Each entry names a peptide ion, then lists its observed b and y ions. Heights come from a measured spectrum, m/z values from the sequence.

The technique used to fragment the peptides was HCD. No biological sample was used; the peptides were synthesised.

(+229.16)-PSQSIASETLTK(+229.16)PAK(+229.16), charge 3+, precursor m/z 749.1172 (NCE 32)
376.276	250	y1
414.255	40	b2
447.313	30	y2
451.315	160	y4++
501.839	190	y5++
542.314	80	b3
544.366	999	y3
558.381	120	y6++
608.905	250	y7++
629.346	100	b4
673.426	50	y8++
742.430	170	b5
752.461	150	y10++
809.003	70	y11++
813.467	110	b6
851.493	989	b12++
852.519	240	y12++
900.499	60	b7
901.624	100	y4
916.548	90	y13++
935.538	90	b14++
960.064	70	y14++
1002.671	130	y5
1029.541	130	b8
1115.755	50	y6
1130.589	70	b9
1216.803	50	y7
1243.673	60	b10
1344.721	40	b11
1432.878	30	y9
1503.915	40	y10

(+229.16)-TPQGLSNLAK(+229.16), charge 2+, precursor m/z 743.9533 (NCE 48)
331.218	999	b1
376.276	739	y1
447.313	579	y2
556.329	140	b3
560.397	190	y3
613.351	170	b4
674.440	100	y4
726.435	60	b5
761.472	150	y5
813.467	50	b6
874.556	30	y6
927.510	100	b7
931.577	80	y7
1040.594	10	b8
1059.636	20	y8
1156.689	60	y9

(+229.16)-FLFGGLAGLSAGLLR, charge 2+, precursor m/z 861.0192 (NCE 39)
175.119	500	y1
288.203	60	y2
377.239	999	b1
458.309	60	y4
490.323	529	b2
529.346	70	y5
616.378	90	y6
637.391	200	b3
694.413	120	b4
729.462	40	y7
751.434	360	b5
786.483	120	y8
857.520	150	y9
864.518	260	b6
935.555	180	b7
970.604	60	y10
992.577	320	b8
1027.626	120	y11
1084.647	430	y12
1105.661	80	b9
1192.693	50	b10
1231.716	490	y13
1263.730	20	b11
1320.751	90	b12
1344.800	340	y14
1433.835	20	b13
1546.919	70	b14

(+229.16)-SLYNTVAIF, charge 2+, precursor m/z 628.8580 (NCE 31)
166.086	110	y1
279.170	170	y2
430.286	80	b2
593.350	110	b3
707.393	260	b4
808.440	839	b5
907.509	370	b6
978.546	999	b7

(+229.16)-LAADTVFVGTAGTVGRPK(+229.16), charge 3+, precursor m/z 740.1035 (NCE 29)
343.254	500	b1
376.276	500	y1
473.328	749	y2
586.851	250	y10++
600.355	500	b4
701.403	500	b5
709.919	250	y12++
800.472	749	b6
809.978	500	y14++
873.491	250	b16++
903.010	250	y16++
938.528	500	y17++
943.589	500	y7
947.540	749	b7
1172.695	999	y10
1271.763	250	y11

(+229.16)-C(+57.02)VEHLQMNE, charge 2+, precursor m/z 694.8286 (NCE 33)
148.060	10	y1
262.103	70	y2
378.189	969	b4++
390.201	60	b1
393.144	40	y3
434.731	400	b5++
489.269	70	b2
498.760	999	b6++
521.202	20	y4
564.281	130	b7++
618.312	450	b3
621.302	110	b8++
755.371	519	b4
771.345	20	y6
868.455	240	b5
996.513	70	b6
1127.554	10	b7

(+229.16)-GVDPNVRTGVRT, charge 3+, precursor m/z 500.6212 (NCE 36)
287.192	30	b1
386.260	50	b2
432.257	40	y4
500.288	529	y9++
501.287	999	b3
533.304	50	y5
563.314	10	b9++
598.340	10	b4
612.849	20	b10++
712.383	30	b5

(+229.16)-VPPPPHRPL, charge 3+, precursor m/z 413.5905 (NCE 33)
310.187	10	y5++
329.239	999	b1
358.714	10	y6++
385.256	20	y3
426.291	70	b2
522.315	60	y4
619.367	340	y5
716.420	100	y6

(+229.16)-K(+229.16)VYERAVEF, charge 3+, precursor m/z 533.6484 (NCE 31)
166.086	999	y1
294.218	736	b1++
295.129	210	y2
343.752	421	b2++
425.284	578	b3++
489.805	999	b4++
567.855	210	b5++
603.374	158	b6++
621.336	683	y5
652.908	368	b7++
717.429	788	b8++
750.378	263	y6
913.441	841	y7
1012.510	894	y8

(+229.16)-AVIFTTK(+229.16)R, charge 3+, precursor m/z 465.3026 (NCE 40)
175.119	999	y1
266.692	40	y2++
301.207	400	b1
317.216	20	y3++
367.740	30	y4++
400.276	799	b2
441.274	40	y5++
497.816	80	y6++
513.360	659	b3
532.377	20	y2
547.350	130	y7++
610.394	120	b7++
633.424	50	y3
660.428	180	b4
734.472	80	y4
761.476	60	b5
881.541	180	y5
994.625	90	y6
1093.693	40	y7